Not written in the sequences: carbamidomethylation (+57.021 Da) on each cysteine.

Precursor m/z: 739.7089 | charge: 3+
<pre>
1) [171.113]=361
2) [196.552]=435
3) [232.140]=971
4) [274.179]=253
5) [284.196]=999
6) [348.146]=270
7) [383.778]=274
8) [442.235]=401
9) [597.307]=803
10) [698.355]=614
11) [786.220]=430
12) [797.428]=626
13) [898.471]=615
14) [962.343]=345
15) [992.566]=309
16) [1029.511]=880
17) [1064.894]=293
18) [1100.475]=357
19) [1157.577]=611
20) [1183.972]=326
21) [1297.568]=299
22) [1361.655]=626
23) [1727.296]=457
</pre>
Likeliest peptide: IGLVEALCGFQMTVTHLDGR
Conf.: high, 99%
Modifications: only the fixed ones
Molecular formula: C96H157N27O29S2
Monoisotopic mass: 2216.1082 Da
Error: -1.5 ppm
Explained intensity: 65%
Bonds covered: 10 of 19
Organism: Sparus aurata
Annotation: b3 at 284.20 | y2 at 232.14 | y9 at 1029.51 | y5 at 597.31 | y12 at 1361.66 | y7 at 797.43 | y8 at 898.47 | y6 at 698.36 | y10 at 1157.58 | y4-18 at 442.24 | b2 at 171.11

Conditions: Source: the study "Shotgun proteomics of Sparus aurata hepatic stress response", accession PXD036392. This one is from Sparus aurata. Sample details: material: liver; trial: net handling; time: 45 days. Protease used: trypsin. The instrument in this experiment was Q Exactive.